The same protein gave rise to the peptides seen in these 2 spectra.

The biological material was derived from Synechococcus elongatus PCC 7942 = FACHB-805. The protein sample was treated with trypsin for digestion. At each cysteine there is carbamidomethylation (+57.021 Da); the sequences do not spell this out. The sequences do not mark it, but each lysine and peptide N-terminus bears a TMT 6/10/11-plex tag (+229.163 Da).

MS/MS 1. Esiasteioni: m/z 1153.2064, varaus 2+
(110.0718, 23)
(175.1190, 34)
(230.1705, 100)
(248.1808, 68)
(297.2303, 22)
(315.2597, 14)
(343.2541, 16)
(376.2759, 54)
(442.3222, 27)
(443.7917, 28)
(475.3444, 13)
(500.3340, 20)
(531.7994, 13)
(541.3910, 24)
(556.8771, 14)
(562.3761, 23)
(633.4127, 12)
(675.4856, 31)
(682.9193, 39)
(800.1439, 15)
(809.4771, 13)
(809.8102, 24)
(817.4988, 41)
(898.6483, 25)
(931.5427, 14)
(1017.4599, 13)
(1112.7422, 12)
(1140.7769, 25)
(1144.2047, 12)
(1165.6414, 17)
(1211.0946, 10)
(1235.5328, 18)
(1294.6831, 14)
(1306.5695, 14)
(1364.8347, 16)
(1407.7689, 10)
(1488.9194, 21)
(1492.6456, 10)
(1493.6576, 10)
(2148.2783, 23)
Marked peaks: 230.17 -> intact tag, 315.26 -> a1, 343.25 -> b1, 376.28 -> y1, 442.32 -> b2, 475.34 -> y2, 541.39 -> b3, 562.38 -> y3, 633.41 -> y4, 817.50 -> y6, 898.65 -> b4, 931.54 -> y7, 1140.78 -> b6, 1144.20 -> precursor-H2O++, 1165.64 -> y9, 1294.68 -> y10, 1407.77 -> y11, 1488.92 -> b9
Best match: IVVKLESFNPSASVK [high]

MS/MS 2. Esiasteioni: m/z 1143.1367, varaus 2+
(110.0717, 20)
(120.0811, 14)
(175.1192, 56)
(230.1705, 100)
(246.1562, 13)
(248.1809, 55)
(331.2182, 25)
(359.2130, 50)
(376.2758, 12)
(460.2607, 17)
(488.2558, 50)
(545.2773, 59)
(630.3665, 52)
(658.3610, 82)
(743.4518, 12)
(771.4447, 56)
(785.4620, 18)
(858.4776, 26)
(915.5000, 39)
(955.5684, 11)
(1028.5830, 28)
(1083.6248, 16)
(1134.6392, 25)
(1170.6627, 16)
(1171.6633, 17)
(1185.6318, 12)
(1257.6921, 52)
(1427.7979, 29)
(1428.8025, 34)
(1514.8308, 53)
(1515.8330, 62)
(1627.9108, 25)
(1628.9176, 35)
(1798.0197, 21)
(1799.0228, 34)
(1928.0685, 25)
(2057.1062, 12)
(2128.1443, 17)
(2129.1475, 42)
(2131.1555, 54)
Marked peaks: 175.12 -> y1, 230.17 -> intact tag, 246.16 -> y2, 331.22 -> a1, 359.21 -> b1, 460.26 -> a2, 488.26 -> b2, 545.28 -> b3, 630.37 -> a4, 658.36 -> b4, 743.45 -> a5, 771.44 -> b5, 785.46 -> y8, 858.48 -> b6, 915.50 -> b7, 955.57 -> y10, 1028.58 -> b8, 1083.62 -> y12, 1170.66 -> y13, 1171.66 -> y13 13C, 1257.69 -> y14, 1427.80 -> y16, 1428.80 -> y16 13C, 1514.83 -> y17, 1515.83 -> y17 13C, 1627.91 -> y18, 1628.92 -> y18 13C, 1798.02 -> y20, 1799.02 -> y20 13C
Best match: EEGLLSGISSGAAVAAAVQVAR [high]

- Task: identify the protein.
  Cysteine synthase (Synpcc7942_1466, Q31N73).

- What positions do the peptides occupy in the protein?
  IVVKLESFNPSASVK (46-60), EEGLLSGISSGAAVAAAVQVAR (275-296).

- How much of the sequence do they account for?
  37 of 334 amino acid residues (11%).